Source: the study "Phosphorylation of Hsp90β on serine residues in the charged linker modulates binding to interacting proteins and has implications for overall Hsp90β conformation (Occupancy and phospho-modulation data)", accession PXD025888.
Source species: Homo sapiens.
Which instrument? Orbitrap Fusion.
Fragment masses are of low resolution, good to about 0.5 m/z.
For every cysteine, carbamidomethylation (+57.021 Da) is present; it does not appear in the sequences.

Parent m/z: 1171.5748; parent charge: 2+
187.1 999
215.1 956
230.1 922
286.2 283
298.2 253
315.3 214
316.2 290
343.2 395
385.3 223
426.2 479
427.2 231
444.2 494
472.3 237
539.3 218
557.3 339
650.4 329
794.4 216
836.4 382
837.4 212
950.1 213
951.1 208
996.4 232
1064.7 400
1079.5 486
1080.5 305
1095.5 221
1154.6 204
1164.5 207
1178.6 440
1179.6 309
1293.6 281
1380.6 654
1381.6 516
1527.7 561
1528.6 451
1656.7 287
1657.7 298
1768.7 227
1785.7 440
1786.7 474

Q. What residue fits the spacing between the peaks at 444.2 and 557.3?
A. With a residue mass of 113.1, leucine or isoleucine (L/I) matches the gap of 113.1.

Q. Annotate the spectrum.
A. y2 at 286.2, y3 at 385.3, y5 at 650.4, y7 at 836.4, y9 at 1079.5, y10 at 1178.6, y11 at 1293.6, y12 at 1380.6, y13 at 1527.7, y14 at 1656.7, y15 at 1785.7, y16(2+) at 950.1, y18(2+) at 1064.7, b2 at 215.1, b3 at 316.2, b4 at 444.2, b5 at 557.3, b10 at 1164.5, y15-17 at 1768.7, b3-18 at 298.2, b4-18 at 426.2, b5-18 at 539.3, a2 at 187.1, y7+i at 837.4, y9+i at 1080.5, y10+i at 1179.6, y12+i at 1381.6, y13+i at 1528.6, y14+i at 1657.7, y15+i at 1786.7

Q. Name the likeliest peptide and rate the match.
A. TITQIEEFSDVNEGEK(+8.01)EVMK(+8.01)
Assignment confidence: 99%
Also possible: none